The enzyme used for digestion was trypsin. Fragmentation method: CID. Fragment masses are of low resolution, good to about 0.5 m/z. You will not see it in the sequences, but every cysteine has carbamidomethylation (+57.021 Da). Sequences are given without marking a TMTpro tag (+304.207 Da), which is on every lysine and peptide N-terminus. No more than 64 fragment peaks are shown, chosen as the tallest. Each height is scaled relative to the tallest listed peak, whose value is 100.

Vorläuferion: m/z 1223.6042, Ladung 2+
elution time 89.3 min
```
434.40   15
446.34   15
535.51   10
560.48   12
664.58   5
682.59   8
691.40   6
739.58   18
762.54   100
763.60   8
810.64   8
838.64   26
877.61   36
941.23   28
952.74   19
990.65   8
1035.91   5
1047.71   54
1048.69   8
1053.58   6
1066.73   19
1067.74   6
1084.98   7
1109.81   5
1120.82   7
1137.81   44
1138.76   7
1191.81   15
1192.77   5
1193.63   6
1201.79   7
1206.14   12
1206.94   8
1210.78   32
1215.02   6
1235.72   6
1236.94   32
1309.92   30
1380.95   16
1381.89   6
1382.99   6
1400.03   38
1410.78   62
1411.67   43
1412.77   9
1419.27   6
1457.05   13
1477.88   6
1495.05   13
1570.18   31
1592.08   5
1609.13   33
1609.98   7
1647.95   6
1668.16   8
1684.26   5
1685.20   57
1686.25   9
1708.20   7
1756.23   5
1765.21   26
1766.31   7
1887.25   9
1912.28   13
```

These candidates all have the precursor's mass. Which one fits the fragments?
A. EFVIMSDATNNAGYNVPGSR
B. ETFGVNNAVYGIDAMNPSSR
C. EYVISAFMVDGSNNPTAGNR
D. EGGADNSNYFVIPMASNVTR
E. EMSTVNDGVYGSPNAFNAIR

ETFGVNNAVYGIDAMNPSSR, choice B.

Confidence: confident, 99%
Fragment ions:
446.34 y4+
560.48 y5+
762.54 y7+
877.61 y8+
990.65 y9+
1047.71 y10+
1210.78 y11+
1309.92 y12+
1380.95 y13+
1495.05 y14+
1609.13 y15+
1708.20 y16+
1765.21 y17+
1912.28 y18+
434.40 b1+
535.51 b2+
682.59 b3+
739.58 b4+
838.64 b5+
952.74 b6+
1066.73 b7+
1137.81 b8+
1236.94 b9+
1400.03 b10+
1457.05 b11+
1570.18 b12+
1685.20 b13+
1756.23 b14+
1887.25 b15+
1193.63 y11-NH3+
1477.88 y14-NH3+
1592.08 y15-NH3+
664.58 b3-H2O+
1120.82 b8-NH3+
1668.16 b13-NH3+
810.64 a5+
1109.81 a8+
1215.02 parent-H2O++
763.60 y7+ 13C
1067.74 b7+ 13C
1138.76 b8+ 13C
1609.98 y15+ 13C
1686.25 b13+ 13C
1766.31 y17+ 13C